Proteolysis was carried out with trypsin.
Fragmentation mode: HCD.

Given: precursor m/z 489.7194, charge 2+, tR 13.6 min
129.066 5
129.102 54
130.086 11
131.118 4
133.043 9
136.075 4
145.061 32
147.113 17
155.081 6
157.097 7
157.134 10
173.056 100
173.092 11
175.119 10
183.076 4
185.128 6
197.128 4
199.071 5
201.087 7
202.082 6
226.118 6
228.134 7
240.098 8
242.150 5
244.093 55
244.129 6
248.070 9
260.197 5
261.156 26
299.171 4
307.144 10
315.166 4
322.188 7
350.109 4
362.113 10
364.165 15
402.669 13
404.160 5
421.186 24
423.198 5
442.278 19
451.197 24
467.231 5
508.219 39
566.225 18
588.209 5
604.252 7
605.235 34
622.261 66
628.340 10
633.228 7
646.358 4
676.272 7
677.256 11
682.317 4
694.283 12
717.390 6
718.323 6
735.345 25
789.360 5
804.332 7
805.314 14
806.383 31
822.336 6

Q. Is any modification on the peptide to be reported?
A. Yes, list carbamylation on the N-terminus and carbamidomethylation on C6.

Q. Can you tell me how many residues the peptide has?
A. Peptide length = 8 residues.

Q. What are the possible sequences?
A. (carb)-EALNSC(cam)NK
How sure: 99%
Alternatives: none

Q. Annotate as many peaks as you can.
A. 129.102 -> y1-H2O; 130.086 -> y1-NH3; 133.043 -> Imm-C(cam); 145.061 -> a1; 147.113 -> y1; 157.134 -> int AL-CO; 173.056 -> b1; 185.128 -> int AL; 202.082 -> int NS; 228.134 -> int LN; 244.093 -> b2; 244.129 -> y2-NH3; 248.070 -> int SC(cam); 261.156 -> y2; 299.171 -> int ALN; 315.166 -> int LNS; 362.113 -> int NSC(cam); 404.160 -> y3-NH3; 421.186 -> y3; 508.219 -> y4; 604.252 -> y5-H2O; 605.235 -> y5-NH3; 622.261 -> y5; 718.323 -> y6-NH3; 735.345 -> y6; 789.360 -> y7-NH3; 806.383 -> y7

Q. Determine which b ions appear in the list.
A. b1 and b2.

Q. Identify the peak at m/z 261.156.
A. It is y2 at m/z 261.156: the last 2 residues (NK), charge 1+.

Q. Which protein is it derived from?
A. Nucleolin (NCL, P19338), residues 538 to 545.

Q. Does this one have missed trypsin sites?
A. There are none.